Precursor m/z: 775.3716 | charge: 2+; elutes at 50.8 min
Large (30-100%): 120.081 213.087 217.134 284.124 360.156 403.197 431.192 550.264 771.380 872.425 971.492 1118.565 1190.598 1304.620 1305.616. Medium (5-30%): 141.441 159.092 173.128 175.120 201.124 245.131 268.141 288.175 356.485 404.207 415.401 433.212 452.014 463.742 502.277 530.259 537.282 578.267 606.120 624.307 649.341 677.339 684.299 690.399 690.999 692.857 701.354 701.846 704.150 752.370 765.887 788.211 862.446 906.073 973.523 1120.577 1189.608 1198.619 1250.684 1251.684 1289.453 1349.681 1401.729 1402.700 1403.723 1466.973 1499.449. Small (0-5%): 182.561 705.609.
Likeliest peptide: FPDAFVTFSSFQR as its M+1 isotope
Confidence: 0.90
Mods: none
Formula: C74H101N17O20
Calculated mass: 1547.7409 Da
Explained intensity: 77%
Observed mass: 1548.729 Da (M+1 peak)
Assignments:
immonium F: 120.081
internal-VT-CO: 173.128
y1: 175.120
internal-VT: 201.124
internal-PD: 213.087
a2: 217.134
b2: 245.131
internal-PDA: 284.124
b3: 360.156
a4: 403.197
b4: 431.192
y3-NH3: 433.212
internal-PDAFV: 530.259
y4: 537.282
a5: 550.264
b5: 578.267
y5: 624.307
a6: 649.341
b6: 677.339
y12++: 701.354
precursor-H2O++: 765.887
y6: 771.380
y7: 872.425
y8: 971.492
y9: 1118.565
y10: 1189.608
y11: 1304.620
y11 isotope: 1305.616

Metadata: Sample species: Homo sapiens. Digest: trypsin. How were the ions fragmented? By HCD.